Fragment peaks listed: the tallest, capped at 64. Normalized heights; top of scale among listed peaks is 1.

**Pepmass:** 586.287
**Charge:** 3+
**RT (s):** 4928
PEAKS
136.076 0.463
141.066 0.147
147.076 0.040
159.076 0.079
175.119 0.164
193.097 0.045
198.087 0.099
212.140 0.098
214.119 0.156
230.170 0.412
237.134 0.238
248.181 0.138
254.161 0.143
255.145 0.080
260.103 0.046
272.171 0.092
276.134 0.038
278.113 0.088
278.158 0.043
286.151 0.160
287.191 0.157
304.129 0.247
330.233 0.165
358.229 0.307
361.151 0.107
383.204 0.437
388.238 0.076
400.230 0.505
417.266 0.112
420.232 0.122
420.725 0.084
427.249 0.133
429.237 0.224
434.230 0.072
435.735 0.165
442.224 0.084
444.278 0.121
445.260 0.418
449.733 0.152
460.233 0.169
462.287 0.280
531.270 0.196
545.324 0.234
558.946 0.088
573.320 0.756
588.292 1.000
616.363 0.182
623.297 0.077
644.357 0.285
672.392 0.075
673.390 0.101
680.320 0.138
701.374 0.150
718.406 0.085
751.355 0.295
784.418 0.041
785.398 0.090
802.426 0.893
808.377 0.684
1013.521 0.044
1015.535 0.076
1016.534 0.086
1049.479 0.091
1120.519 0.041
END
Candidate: [+229.1629]-GASQAGM[+15.9949]TGYGMPRQ
ID confidence: moderate, 70%
Close rivals: [+229.1629]-GASQAGTM[+15.9949]GYGMPRQ - very low, 20%
These differ by one swap of neighbours.
Measured neutral mass: 1755.839 Da
Fragment assignments (best match): immonium Y at 136.076, int(AS-H2O) at 141.066, y1 at 147.076, int(AS) at 159.076, whole tag at 230.170, int(PR) at 254.161, int(GYG) at 278.113, y2-NH3 at 286.151, b1 at 287.191, a2 at 330.233, b2 at 358.229, y3-NH3 at 383.204, y3 at 400.230, a3 at 417.266, b3-H2O at 427.249, int(GMPR) at 442.224, b3 at 445.260, y4 at 531.270, a4 at 545.324, b4 at 573.320, y5 at 588.292, a5 at 616.363, b5 at 644.357, b6 at 701.374, y6 at 751.355, b7-CH4SO at 784.418, y7 at 808.377, y10-CH4SO at 1049.479, y11-CH4SO at 1120.519

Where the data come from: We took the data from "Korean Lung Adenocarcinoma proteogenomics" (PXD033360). The sample under study is from Homo sapiens. Conditions of this sample: material: lung tissue; clinical group: never-smoker lung adenocarcinoma without EGFR or ALK alteration; extract: tryptic peptides, high-pH reversed-phase fraction, global proteome; fraction: 8. The sample was digested using trypsin. The measurements used Q Exactive as the mass spectrometer and HCD for fragmentation.